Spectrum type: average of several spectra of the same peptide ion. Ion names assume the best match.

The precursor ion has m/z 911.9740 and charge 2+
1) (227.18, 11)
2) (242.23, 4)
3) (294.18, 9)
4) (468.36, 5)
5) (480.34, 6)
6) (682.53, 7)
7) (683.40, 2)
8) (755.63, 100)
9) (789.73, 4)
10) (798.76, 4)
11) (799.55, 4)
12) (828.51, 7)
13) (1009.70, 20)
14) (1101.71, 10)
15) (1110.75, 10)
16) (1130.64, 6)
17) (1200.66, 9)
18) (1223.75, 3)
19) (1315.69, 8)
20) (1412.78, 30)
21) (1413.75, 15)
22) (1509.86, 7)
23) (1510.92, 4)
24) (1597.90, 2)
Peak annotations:
mz,ion
294.18,y2
682.53,y5
1200.66,y10
1315.69,y11
1412.78,y12
1509.86,y13
755.63,y13++
798.76,y14++
227.18,b2
480.34,a5
683.40,y5 isotope
1413.75,y12 isotope
1510.92,y13 isotope
Top hit: LISPPDATNTMLQFFK (confidence 90%)
Theoretical neutral mass: 1821.9335 Da | Matched intensity: 74% | Order not shown by the fragments: A7-M11, L12-F14, F15-K16

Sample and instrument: Derived from Zea mays. The technique used to fragment the peptides was HCD. Fragments were measured at unit resolution, so match them within 0.5 m/z.